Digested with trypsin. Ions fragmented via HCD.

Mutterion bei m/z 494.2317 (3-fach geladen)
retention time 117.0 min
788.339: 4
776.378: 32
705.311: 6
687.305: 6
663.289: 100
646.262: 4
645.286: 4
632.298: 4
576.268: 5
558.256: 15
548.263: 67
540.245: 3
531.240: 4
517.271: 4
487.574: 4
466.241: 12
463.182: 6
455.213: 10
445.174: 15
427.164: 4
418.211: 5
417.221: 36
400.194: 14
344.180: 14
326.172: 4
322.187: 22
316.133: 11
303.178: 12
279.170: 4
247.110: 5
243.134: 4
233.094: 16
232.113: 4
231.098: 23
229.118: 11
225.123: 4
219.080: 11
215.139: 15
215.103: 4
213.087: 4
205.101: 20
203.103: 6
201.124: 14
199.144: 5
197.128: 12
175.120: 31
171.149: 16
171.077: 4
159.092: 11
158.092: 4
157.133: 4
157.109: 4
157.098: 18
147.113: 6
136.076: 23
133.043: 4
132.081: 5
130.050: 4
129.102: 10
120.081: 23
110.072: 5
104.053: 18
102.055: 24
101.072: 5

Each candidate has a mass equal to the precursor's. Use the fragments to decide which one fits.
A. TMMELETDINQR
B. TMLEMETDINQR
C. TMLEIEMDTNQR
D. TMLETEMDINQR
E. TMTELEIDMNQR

E = TMTELEIDMNQR.

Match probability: 99%
Explained peaks: [(175.120, "y_1"), (303.178, "y_2"), (417.221, "y_3"), (548.263, "y_4"), (663.289, "y_5"), (776.378, "y_6"), (233.094, "b_2"), (463.182, "b_4"), (576.268, "b_5"), (705.311, "b_6"), (157.109, "y_1-H2O"), (158.092, "y_1-NH3"), (400.194, "y_3-NH3"), (531.240, "y_4-NH3"), (645.286, "y_5-H2O"), (646.262, "y_5-NH3"), (316.133, "b_3-H2O"), (445.174, "b_4-H2O"), (558.256, "b_5-H2O"), (687.305, "b_6-H2O"), (205.101, "a_2"), (201.124, "internal ID-CO"), (203.103, "internal TE-CO"), (213.087, "internal TE-H2O"), (215.139, "internal EL-CO"), (225.123, "internal EL-H2O"), (229.118, "internal ID"), (231.098, "internal TE"), (243.134, "internal EL"), (326.172, "internal TEL-H2O"), (344.180, "internal TEL"), (101.072, "Q immonium"), (102.055, "E immonium"), (104.053, "M immonium")]